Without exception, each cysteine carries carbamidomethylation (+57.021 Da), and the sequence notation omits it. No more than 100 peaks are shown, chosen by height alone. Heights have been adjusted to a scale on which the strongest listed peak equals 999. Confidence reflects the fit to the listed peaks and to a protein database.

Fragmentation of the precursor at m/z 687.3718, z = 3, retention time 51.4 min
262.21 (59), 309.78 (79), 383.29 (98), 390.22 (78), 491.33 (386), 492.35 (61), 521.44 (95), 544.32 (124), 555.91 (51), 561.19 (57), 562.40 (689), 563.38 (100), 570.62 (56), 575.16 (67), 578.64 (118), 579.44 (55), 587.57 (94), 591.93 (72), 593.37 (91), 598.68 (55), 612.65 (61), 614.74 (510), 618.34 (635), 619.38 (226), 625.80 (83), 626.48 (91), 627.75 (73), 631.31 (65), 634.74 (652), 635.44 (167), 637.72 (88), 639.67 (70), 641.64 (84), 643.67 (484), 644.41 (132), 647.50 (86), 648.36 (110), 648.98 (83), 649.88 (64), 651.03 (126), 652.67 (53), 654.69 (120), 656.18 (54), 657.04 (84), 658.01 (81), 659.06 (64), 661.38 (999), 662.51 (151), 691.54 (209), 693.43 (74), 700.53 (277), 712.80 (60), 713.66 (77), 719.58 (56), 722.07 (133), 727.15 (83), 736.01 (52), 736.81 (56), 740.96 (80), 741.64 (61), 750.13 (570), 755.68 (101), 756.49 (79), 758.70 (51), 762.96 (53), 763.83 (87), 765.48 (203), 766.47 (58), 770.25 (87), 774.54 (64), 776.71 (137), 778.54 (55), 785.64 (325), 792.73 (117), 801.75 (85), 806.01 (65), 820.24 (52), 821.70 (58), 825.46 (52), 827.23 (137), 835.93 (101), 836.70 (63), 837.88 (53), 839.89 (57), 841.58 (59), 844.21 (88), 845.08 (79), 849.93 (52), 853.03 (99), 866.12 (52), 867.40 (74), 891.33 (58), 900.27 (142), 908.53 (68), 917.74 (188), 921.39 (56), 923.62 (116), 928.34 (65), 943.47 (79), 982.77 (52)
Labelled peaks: 262.21 (y2); 390.22 (y3); 491.33 (y4); 492.35 (y4+i); 544.32 (y5-H2O); 562.40 (y5); 563.38 (y5+i); 593.37 (b10²⁺); 643.67 (b11²⁺); 661.38 (y6); 662.51 (y6+i); 691.54 (b12-H2O²⁺); 700.53 (b12²⁺); 750.13 (b13²⁺); 774.54 (y7); 776.71 (b14-H2O²⁺); 785.64 (b14²⁺); 827.23 (b15-H2O²⁺); 835.93 (b15²⁺); 841.58 (b7); 853.03 (y15²⁺); 900.27 (b16²⁺); 917.74 (y16²⁺)
Sequence: LLESLRESQETLVATQSR 0.99
Modifications: none
Calculated mass: 2059.0909 Da
Precursor error: +1.3 ppm
Bond coverage: 10 of 17
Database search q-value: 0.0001
Observed mass: 2059.094 Da

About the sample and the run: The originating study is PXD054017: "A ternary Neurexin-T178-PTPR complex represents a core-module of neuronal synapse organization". The study's record names Mus musculus and Rattus norvegicus. Recorded for this sample: material: brain membrane fraction; genotype: NRX3 knockout; treatment: affinity purification with anti-NRX3; method: Orbitrap Elite, CID top10. Enzyme used for proteolysis: trypsin. Precursor fragmentation: CID. Fragment masses are of low resolution, good to about 0.5 m/z.